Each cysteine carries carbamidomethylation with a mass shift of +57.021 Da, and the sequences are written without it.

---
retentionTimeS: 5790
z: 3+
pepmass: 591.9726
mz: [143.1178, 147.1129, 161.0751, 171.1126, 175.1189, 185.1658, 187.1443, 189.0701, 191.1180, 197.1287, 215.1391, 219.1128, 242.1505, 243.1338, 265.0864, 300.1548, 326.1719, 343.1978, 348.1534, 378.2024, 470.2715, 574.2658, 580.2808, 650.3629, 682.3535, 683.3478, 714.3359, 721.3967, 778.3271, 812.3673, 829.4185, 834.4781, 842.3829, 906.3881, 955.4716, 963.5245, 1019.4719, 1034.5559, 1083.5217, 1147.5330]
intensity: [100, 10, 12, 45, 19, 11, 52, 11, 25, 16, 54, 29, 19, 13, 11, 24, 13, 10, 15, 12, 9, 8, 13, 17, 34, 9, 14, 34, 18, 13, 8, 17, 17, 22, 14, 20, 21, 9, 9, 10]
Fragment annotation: {"175.1189": "y1 +R", "778.3271": "y6", "906.3881": "y7 +Q", "1019.4719": "y8 +I", "1147.5330": "y9 +Q", "574.2658": "y9^2", "171.1126": "b2 +GI", "300.1548": "b3 +E", "714.3359": "y6-CH4SO", "955.4716": "y8-CH4SO", "143.1178": "a2", "343.1978": "internal-TLQ"}
Best candidate: GIELTLQIQSHM[Oxidation]TMR
Assignment confidence: possible, 60%
Could also be: GIELTLQIQSHMTM[Oxidation]R (unlikely, 35%)
Source protein: Serine hydroxymethyltransferase (Shmt1, Q6TXG7)
Location: 625-639
Species: Rattus norvegicus
Observed mass: 1772.896 Da
Probable co-eluting peptide: FAELAQIYAR [z=2] - b2 219.1128, b3 348.1534, y5 650.3629, y6 721.3967, y7 834.4781, y8 963.5245, y9 1034.5559

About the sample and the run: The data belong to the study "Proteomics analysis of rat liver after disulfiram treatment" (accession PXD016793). The sample originates from Rattus norvegicus. Proteolysis was carried out with trypsin. MS/MS on Q Exactive, fragmentation by HCD.